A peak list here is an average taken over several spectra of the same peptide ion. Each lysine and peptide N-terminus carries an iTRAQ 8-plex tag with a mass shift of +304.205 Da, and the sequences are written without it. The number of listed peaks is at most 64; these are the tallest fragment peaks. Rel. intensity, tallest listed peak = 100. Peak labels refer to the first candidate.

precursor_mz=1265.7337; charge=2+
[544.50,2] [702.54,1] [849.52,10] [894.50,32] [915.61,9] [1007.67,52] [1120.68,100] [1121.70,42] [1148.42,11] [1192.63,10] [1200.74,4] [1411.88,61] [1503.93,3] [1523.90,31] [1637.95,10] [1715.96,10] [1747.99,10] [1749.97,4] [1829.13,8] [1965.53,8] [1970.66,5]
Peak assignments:
b8	1120.68
b7	1007.67
b8+i	1121.70
b6	894.50
y11	1523.90
y13-NH3	1747.99
y5	915.61
b9-NH3	1200.74
b3-H2O	544.50
ID: GVTGFQILPNGNIVLHDK, probability 90%
PTMs: only the fixed ones | Monoisotopic mass: 2529.4529 Da | Residues the ladder does not order: G1-Q6, P9-I13, V14-K18

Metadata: Origin (species): Arabidopsis thaliana. The fragmentation method was CID. Fragment m/z values are accurate only to about 0.5.